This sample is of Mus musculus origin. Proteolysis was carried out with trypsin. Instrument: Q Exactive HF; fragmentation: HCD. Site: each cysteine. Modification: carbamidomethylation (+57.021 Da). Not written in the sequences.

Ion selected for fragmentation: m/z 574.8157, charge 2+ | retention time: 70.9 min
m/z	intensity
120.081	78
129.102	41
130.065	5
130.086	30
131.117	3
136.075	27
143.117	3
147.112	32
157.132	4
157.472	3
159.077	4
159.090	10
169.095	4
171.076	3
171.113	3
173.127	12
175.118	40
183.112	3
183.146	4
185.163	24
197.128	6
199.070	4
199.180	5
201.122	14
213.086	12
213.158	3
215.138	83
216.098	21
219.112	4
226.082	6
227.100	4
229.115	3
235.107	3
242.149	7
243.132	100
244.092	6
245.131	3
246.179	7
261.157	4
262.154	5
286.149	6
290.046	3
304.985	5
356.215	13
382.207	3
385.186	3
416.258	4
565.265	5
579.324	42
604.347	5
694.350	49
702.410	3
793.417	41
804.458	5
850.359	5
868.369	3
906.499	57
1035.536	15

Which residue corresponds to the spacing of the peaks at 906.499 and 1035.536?
The interval measures 129.037 and matches glutamate (E), residue mass 129.043.

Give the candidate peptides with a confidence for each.
LELVDYLQR (secure)

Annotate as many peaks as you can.
b2 at 243.132, a2 at 215.138, y7 at 906.499, y5 at 694.350, y4 at 579.324, y6 at 793.417, y1 at 175.118, Imm-Y at 136.075, int. LV-28 at 185.163, y8 at 1035.536, b3 at 356.215, int. LQ at 242.149, y2-17 at 286.149, y3 at 416.258, int. LV at 213.158

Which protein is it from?
FAST kinase domain-containing protein 3, mitochondrial (Fastkd3, Q8BSN9), residues 642 to 650.

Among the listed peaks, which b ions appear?
b2 and b3.